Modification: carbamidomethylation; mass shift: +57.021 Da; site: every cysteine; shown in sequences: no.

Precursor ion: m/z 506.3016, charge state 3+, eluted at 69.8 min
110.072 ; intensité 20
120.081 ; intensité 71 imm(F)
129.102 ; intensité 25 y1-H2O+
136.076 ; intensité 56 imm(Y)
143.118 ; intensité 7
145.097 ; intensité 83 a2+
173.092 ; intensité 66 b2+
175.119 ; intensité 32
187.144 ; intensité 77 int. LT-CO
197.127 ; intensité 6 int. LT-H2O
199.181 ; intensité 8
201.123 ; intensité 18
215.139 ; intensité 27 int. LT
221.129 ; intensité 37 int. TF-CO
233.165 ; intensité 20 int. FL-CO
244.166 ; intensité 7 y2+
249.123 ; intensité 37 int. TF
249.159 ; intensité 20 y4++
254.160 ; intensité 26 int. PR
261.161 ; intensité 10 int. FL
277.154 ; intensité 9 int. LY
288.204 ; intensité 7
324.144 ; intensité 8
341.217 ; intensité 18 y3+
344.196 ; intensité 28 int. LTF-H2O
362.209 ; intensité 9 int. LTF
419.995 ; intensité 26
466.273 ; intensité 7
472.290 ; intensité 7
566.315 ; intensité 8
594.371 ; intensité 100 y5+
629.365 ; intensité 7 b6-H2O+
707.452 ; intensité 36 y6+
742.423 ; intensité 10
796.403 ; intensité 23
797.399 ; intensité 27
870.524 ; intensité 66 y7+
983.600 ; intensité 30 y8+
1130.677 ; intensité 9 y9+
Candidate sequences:
  TALTFLYLPRPPK (prob. 99%)
Modifications: none | Chemical formula: C74H117N17O17 | Theoretical neutral mass: 1515.8813 Da | Share of listed intensity explained: 81% | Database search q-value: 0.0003 | Neutral mass: 1515.883 Da | Residues the ladder does not order: T1-A2, L3-T4, P12-K13

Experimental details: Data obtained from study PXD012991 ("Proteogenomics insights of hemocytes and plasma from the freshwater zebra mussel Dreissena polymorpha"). Sampled organism(s): Dreissena polymorpha. Digested with trypsin. Measurements were performed with Q Exactive as the instrument.